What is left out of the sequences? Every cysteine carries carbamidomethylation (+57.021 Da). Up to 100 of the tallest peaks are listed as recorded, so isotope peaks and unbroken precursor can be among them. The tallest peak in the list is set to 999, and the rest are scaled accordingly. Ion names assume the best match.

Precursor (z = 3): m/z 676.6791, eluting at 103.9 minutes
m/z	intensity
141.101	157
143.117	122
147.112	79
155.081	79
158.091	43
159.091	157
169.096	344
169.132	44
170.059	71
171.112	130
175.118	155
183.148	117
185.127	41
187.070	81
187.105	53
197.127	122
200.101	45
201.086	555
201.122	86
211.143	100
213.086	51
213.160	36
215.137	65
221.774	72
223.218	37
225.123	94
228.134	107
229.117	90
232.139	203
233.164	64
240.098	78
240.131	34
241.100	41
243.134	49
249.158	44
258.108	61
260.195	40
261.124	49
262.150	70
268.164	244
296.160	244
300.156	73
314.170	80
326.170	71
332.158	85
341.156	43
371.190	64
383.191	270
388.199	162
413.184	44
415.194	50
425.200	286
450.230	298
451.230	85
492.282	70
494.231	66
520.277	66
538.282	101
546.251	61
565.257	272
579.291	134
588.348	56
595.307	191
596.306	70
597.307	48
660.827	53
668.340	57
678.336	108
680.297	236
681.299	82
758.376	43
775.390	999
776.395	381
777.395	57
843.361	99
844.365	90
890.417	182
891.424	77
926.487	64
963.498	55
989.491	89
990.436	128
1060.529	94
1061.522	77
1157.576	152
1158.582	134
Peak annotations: 775.390 y7, 201.086 int(AE), 776.395 y7 isotope, 169.096 int(PA), 450.230 y4, 425.200 b4, 565.257 y5, 383.191 int(PAVD), 296.160 b3, 268.164 a3, 595.307 b6, 890.417 y8, 388.199 y7^2, 141.101 int(PA-CO), 175.118 y1, 1157.576 y11, 1158.582 y11 isotope, 579.291 y11^2, 171.112 int(LG), 197.127 a2, 143.117 int(LG-CO), 183.148 int(PL-CO), 678.336 y6, 538.282 b5, 211.143 int(PL), 1060.529 y10, 225.123 b2, 229.117 int(LD), 989.491 y9, 201.122 int(LD-CO), 451.230 y4 isotope, 332.158 int(YPA), 314.170 int(LAE), 891.424 y8 isotope, 300.156 int(ELG), 326.170 int(DPL), 262.150 y2, 596.306 b6 isotope, 520.277 b5-H2O, 215.137 int(EL-CO), 371.190 int(AELG), 777.395 y7 2nd isotope, 660.827 y12^2, 213.086 int(DP), 243.134 int(EL), 261.124 int(YP), 597.307 b6 2nd isotope, 158.091 y1-NH3, 758.376 y7-NH3, 185.127 int(LA)
First choice: [Gln->pyro-Glu]-QLAELGIYPAVDPLDSTSR
Reliability: near certain, 99%
Modifications: cyclisation to pyroglutamate on the N-terminus | Molecular formula: C90H142N22O31 | Calculated monoisotopic mass: 2027.0211 Da | Precursor mass error: -2.8 ppm | Explained intensity: 74% | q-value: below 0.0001 | Source protein: ATP synthase subunit beta (atpD, A0A0K2G7Z8) | Position in protein: 341-359 | Species: Nitrospira moscoviensis

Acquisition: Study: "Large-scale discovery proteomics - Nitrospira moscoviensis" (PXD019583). Origin (species): Nitrospira moscoviensis. The sample: run type: fraction series; strain: M-1; genome: NZ_CP011801.1; material: cells; medium: NOB mineral salts medium with nitrite; setting: membrane bioreactor, steady state; extract: soluble protein fraction, high pH reversed-phase fractionated; fraction: high pH fraction 6. The digestion used trypsin. Run on Q Exactive.